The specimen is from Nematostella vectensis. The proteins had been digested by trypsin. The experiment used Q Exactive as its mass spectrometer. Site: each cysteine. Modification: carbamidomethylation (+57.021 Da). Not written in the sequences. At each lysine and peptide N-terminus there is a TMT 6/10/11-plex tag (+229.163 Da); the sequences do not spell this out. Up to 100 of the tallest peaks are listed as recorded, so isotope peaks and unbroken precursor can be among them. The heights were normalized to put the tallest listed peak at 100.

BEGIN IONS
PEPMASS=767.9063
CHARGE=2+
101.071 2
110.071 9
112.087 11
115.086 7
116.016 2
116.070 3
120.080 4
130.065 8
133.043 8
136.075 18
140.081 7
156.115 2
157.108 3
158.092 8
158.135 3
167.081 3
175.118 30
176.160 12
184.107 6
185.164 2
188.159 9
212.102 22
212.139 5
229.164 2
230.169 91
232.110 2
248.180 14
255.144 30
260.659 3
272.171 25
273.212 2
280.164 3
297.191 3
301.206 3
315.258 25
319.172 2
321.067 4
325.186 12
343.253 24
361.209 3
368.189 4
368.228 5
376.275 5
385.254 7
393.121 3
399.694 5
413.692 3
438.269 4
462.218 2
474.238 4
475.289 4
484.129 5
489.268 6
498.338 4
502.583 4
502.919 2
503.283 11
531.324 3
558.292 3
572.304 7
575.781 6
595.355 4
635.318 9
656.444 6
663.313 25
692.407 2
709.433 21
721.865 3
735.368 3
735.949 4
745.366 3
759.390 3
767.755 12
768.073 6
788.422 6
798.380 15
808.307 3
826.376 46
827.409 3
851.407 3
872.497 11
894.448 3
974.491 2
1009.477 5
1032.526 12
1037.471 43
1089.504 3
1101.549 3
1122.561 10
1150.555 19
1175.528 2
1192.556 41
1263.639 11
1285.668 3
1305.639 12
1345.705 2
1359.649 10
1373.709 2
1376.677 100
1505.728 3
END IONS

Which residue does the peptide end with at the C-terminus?
Arginine (R).

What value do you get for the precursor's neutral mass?
Subtract 1.00728 from the m/z and multiply the result by 2: 1533.798 Da.

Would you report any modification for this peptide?
No reportable modification.

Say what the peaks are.
y1 = 175.118, y2 = 272.171, y3 = 385.254, y4 = 498.338, y6 = 709.433, y7 = 872.497, y8 = 1032.526, y9 = 1192.556, b1 = 343.253, b2 = 503.283, b3 = 663.313, b4 = 826.376, b6 = 1037.471, b7 = 1150.555, b8 = 1263.639, y1-18 = 157.108, y1-17 = 158.092, y2-17 = 255.144, y3-17 = 368.228, y5-17 = 595.355, y6-17 = 692.407, y9-17 = 1175.528, a1 = 315.258, a2 = 475.289, a3 = 635.318, a4 = 798.380, a6 = 1009.477, a7 = 1122.561, precursor-17^2 = 759.390, internal-PN-28 = 184.107, internal-PN = 212.102, internal-CC = 321.067, internal-PNI = 325.186, internal-PNIL = 438.269, internal-CCY = 484.129, R-17 immonium = 112.087, C(cam) immonium = 133.043, Y immonium = 136.075, cleaved tag = 230.169

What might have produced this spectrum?
ICCYPNILPR
Reliability: confident

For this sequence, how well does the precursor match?
The error is -1.2 ppm relative to the theoretical m/z of 767.9072.